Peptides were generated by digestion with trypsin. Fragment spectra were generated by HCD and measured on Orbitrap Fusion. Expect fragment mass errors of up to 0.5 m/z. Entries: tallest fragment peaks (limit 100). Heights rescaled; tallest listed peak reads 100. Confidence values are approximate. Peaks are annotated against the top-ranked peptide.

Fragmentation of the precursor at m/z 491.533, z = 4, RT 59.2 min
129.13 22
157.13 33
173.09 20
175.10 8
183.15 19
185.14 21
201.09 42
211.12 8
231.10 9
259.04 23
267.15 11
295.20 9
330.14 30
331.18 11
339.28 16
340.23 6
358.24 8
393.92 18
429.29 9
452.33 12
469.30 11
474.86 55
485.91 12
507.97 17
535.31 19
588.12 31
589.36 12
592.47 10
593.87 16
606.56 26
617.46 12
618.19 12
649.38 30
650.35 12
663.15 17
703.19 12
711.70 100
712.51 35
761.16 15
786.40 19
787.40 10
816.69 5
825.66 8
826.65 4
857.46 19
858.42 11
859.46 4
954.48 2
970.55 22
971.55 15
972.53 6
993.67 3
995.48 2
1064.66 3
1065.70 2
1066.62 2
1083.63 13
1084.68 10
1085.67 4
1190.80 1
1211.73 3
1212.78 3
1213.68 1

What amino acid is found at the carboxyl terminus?
R, arginine.

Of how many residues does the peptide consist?
It contains 18 residues.

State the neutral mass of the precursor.
By the relation M = (m/z − 1.00728) × 4, M is 1962.103 Da.

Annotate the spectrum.
| m/z | ion |
|---|---|
| 175.10 | y1 |
| 331.18 | y3 |
| 535.31 | y5 |
| 649.38 | y6 |
| 786.40 | y7 |
| 393.92 | y7²⁺ |
| 857.46 | y8 |
| 429.29 | y8²⁺ |
| 970.55 | y9 |
| 485.91 | y9²⁺ |
| 1083.63 | y10 |
| 1211.73 | y11 |
| 606.56 | y11²⁺ |
| 663.15 | y12²⁺ |
| 711.70 | y13²⁺ |
| 474.86 | y13³⁺ |
| 761.16 | y14²⁺ |
| 507.97 | y14³⁺ |
| 825.66 | y15²⁺ |
| 593.87 | y16³⁺ |
| 617.46 | y17³⁺ |
| 185.14 | b2 |
| 993.67 | b9 |
| 157.13 | a2 or y1-H2O |
| 650.35 | y6 13C |
| 787.40 | y7 13C |
| 858.42 | y8 13C |
| 971.55 | y9 13C |
| 1084.68 | y10 13C |
| 1212.78 | y11 13C |

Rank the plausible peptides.
LAEEVPLKILAHNGFVGR (firm)

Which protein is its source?
Insulin-like growth factor 2 mRNA-binding protein 2 (Igf2bp2, Q5SF07), residues 264 to 281.

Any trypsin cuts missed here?
1 skipped, after K8.